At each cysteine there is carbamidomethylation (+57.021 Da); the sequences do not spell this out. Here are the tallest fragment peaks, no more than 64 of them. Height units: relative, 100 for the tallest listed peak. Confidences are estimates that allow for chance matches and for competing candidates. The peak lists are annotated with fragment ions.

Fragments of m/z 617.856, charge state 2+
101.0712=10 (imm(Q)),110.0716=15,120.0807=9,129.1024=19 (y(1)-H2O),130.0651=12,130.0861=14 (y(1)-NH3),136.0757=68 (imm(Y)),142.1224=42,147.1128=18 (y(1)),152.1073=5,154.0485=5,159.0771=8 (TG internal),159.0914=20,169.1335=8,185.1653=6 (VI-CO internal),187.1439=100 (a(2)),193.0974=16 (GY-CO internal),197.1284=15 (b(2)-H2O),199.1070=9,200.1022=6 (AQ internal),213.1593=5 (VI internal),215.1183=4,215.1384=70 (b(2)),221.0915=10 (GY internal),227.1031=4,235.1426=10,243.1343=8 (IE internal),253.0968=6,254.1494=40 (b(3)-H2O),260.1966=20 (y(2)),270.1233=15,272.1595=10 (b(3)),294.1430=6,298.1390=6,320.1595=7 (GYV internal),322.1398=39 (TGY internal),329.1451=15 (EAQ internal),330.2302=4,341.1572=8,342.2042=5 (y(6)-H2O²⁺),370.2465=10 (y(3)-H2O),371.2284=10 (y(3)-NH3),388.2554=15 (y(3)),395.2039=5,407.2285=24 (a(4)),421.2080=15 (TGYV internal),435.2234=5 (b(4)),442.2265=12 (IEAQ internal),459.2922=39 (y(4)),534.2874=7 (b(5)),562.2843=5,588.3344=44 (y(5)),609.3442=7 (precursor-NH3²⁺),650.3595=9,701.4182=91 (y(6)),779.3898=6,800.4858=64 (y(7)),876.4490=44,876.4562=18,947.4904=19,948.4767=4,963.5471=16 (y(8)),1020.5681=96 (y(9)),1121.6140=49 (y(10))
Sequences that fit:
1. ITGYVIEAQLK - 0.99
Modifications: none; Formula: C57H95N13O17; Theoretical neutral mass: 1233.6969 Da; Bonds covered: 10 of 10; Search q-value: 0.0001; Protein: Titin isoform X1 (ttn.2, A0AC58GHF7); Order not fixed by the main ion series: none

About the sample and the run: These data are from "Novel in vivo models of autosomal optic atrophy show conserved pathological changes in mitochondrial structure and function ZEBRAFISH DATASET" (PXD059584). Species sampled: Danio rerio. Conditions of this sample: material: larval heads. Protein digestion was performed with trypsin. The mass spectrometer was Q Exactive. The peak lists were processed by MaxQuant, which moves fragments of known charge to their 1+ m/z.